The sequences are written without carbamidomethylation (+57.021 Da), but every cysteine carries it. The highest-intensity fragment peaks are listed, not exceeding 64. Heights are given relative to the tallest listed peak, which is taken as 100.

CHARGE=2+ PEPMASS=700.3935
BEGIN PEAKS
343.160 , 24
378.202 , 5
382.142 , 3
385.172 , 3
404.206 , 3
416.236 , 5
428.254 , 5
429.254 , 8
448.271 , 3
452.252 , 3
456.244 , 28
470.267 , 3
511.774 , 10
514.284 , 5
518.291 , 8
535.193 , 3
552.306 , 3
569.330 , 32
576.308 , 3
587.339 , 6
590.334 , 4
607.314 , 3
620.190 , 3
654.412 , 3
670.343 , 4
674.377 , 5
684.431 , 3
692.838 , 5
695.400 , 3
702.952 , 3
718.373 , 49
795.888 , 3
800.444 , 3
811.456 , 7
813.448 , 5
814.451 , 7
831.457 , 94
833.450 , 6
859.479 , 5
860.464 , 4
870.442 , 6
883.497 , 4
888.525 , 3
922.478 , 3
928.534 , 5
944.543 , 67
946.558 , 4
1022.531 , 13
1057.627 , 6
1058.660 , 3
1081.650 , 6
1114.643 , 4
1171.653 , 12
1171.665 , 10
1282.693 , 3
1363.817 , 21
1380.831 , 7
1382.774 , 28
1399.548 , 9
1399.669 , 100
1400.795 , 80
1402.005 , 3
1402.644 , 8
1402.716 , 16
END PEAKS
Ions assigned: y3 = 518.291; y5 = 718.373; y6 = 831.457; y6(2+) = 416.236; y7 = 944.543; y8 = 1057.627; y9 = 1171.665; b3 = 343.160; b4 = 456.244; b5 = 569.330; b7 = 811.456; y6-18 = 813.448; y10-18 = 1282.693; b5-17 = 552.306; a4 = 428.254
ID: VENLLLEAEK[hydroxyisobutyryl]R
Posterior probability: 90%
PTMs: hydroxyisobutyrylation on K10
Precursor mass error: +0.4 ppm
Intensity explained: 43%
Bond coverage: 7 of 10
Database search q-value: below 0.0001
Taxon: Mus musculus

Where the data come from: The sample material stems from Mus musculus. Sample details: material: kidney. enzyme=trypsin. Mass spectrometer used: timsTOF Pro. Charge deconvolution was applied to those fragments whose charge was readable.